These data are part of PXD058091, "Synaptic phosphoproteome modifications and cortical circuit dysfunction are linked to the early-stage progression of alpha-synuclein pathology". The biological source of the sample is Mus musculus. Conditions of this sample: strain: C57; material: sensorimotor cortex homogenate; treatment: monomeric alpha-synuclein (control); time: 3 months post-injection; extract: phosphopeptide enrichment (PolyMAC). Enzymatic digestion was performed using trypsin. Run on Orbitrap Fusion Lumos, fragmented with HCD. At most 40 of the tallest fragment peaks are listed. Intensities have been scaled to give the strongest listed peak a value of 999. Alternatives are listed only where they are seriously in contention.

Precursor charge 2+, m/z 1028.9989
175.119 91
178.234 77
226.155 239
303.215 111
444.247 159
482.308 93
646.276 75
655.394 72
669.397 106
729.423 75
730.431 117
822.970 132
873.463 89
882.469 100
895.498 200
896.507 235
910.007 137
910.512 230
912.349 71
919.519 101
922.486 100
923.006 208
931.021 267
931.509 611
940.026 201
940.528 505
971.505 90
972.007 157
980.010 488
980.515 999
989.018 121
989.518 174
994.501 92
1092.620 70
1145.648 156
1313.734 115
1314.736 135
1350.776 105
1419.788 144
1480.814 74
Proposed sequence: RRS[+79.9663]PS[+79.9663]PAPPPPPPPPPPR
ID confidence: 0.60
Matched peaks: 175.119 is y1, 646.276 is b5-H3PO4, 912.349 is b7, 980.010 is p-H3PO4++, 980.515 is p-H3PO4++ isotope, 1145.648 is y11, 1313.734 is y13, 1314.736 is y13 isotope